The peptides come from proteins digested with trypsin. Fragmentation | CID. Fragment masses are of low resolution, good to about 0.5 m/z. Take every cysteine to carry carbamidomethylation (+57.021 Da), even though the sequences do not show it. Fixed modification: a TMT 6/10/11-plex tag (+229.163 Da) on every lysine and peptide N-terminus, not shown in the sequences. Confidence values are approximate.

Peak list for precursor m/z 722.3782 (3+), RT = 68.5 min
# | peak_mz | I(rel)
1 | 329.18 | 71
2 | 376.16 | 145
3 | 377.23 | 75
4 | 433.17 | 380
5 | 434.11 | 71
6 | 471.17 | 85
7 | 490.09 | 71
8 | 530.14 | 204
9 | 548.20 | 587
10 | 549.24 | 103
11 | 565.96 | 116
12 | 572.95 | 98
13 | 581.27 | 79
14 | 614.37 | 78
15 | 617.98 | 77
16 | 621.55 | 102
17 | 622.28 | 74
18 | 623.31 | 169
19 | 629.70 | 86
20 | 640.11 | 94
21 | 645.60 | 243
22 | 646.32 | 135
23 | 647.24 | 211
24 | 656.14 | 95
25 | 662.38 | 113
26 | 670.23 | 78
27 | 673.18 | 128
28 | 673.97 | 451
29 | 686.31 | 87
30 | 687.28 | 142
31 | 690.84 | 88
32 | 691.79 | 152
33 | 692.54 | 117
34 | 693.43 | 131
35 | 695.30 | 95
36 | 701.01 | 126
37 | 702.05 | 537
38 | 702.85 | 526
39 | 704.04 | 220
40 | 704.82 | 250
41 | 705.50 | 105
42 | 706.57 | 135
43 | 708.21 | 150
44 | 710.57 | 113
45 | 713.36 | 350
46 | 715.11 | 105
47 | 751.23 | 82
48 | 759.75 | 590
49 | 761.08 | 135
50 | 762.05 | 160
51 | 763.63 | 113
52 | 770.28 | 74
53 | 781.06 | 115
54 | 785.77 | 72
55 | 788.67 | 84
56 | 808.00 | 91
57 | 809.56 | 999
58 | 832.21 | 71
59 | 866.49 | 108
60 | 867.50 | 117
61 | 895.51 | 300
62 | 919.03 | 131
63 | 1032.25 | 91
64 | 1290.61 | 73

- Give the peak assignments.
  376.16 is y(1); 433.17 is y(2); 548.20 is y(3); 647.24 is y(4); 581.27 is b(9) 2+; 1290.61 is b(10); 645.60 is b(10) 2+; 702.05 is b(11) 2+; 759.75 is b(12) 2+; 809.56 is b(13) 2+; 895.51 is b(15) 2+; 471.17 is b(3)-H2O; 693.43 is b(11)-H2O 2+; 434.11 is y(2) M+1; 549.24 is y(3) M+1

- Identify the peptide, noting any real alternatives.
  SATGNVCIEEIDVDGK
Chance of being right: 99%

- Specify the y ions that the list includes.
  y1, y2, y3 and y4.

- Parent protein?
  Lamin-B1 (LMNB1, P20700), residues 437 to 452.

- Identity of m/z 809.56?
  The annotation at m/z 809.56 is b(13) 2+, which stands for the first 13 residues (SATGNVCIEEIDV), charge 2+.